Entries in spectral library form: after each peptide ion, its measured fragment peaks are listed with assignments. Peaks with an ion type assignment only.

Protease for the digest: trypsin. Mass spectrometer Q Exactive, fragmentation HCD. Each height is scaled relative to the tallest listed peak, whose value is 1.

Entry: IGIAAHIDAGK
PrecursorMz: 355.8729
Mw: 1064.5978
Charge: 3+
Mz: [74.061,84.081,86.097,110.072,129.102,130.086,143.118,147.113,157.133,171.113,185.128,204.134,209.105,242.149,275.171,280.139,320.674,366.177,390.198,391.711,437.214,467.759,476.764,503.283,640.341,711.377,782.414]
h: [0.03,0.11,1.00,0.06,0.14,0.05,0.23,0.09,0.03,0.12,0.02,0.04,0.02,0.08,0.07,0.03,0.07,0.02,0.04,0.08,0.02,0.06,0.05,0.05,0.06,0.04,0.07]
assignment: ["y1^2+","immonium K-NH3","immonium L/I","immonium H","y1-H2O","y1-NH3","a2","y1","internal IA-CO","b2","internal IA","y2","internal AH","internal GIA","y3","internal AAH","y6^2+","internal HID","y4","y8^2+","internal AHID","y10-H2O^2+","y10^2+","y5","y6","y7","y8"]
Chance of being right: 99%